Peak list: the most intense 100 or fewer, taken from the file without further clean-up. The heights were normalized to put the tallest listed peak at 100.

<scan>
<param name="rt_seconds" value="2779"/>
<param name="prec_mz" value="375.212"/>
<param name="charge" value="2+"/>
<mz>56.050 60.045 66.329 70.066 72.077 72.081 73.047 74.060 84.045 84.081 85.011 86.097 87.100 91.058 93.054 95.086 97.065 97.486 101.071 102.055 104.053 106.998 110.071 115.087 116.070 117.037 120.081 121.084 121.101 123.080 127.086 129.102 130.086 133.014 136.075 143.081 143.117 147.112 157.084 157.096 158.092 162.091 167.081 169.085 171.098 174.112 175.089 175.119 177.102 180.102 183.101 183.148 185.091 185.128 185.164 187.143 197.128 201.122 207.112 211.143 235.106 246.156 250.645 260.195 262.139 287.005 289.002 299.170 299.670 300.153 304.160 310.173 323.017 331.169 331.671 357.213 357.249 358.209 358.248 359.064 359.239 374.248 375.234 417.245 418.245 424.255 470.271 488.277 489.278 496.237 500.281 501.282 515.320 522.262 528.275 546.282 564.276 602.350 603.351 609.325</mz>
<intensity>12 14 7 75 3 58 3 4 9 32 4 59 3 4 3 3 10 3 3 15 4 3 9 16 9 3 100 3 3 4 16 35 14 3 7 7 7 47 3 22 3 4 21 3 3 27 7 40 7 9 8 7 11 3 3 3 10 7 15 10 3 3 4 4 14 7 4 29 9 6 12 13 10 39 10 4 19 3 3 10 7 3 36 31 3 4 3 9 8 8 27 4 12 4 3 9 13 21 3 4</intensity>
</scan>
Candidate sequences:
  FSSAPIK - 99%
Intensity explained: 37%; Backbone bonds with an ion: 5 of 6; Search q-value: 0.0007; Order taken from the database: S3-A4
Peak assignments: 147.112: y1, 260.195: y2, 357.249: y3, 515.320: y5, 602.350: y6, 235.106: b2, 129.102: y1-H2O, 130.086: y1-NH3, 207.112: a2, 60.045: immonium S, 70.066: immonium P, 84.081: immonium K-NH3, 86.097: immonium L/I, 120.081: immonium F, 87.100: immonium L/I M+1, 121.084: immonium F M+1, 603.351: y6 M+1

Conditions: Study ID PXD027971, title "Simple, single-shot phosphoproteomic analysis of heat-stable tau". Species listed for the study: Macaca mulatta and Rattus norvegicus. The proteins were cleaved with trypsin. Measurements were performed with Q Exactive as the instrument.